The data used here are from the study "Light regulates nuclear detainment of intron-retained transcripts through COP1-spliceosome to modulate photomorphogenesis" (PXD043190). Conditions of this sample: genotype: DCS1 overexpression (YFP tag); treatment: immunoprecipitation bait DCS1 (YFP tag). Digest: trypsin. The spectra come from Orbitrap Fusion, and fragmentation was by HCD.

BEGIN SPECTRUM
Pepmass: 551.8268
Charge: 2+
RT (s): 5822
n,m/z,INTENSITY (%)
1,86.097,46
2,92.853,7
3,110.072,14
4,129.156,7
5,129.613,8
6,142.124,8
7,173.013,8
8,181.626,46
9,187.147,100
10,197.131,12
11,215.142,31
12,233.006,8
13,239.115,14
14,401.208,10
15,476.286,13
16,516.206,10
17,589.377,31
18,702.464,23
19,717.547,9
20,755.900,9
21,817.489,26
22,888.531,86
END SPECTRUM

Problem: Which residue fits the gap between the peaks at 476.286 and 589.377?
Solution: The step is 113.091; leucine or isoleucine (L/I) has residue mass 113.084 and matches it.

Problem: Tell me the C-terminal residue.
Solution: R = arginine.

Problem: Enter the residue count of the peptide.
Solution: Length: 10 residues.

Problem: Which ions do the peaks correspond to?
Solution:
  476.286 y4+
  589.377 y5+ +I
  702.464 y6+ +I
  817.489 y7+ +D
  888.531 y8+ +A
  215.142 b2+ +TI
  401.208 b4+ +AD
  197.131 b2-H2O+
  187.147 a2+
  86.097 imm L/I

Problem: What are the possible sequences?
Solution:
#1 TIADIITSIR, confident, 99%

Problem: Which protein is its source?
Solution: Small ribosomal subunit protein uS8c (rps8, P56801), residues 5 to 14.

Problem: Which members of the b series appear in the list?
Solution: b2 and b4.

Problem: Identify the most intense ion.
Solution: The signal at m/z 187.147 is annotated a2+: the first 2 residues (TI), charge 1+, minus CO.

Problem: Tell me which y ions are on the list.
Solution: y4, y5, y6, y7 and y8.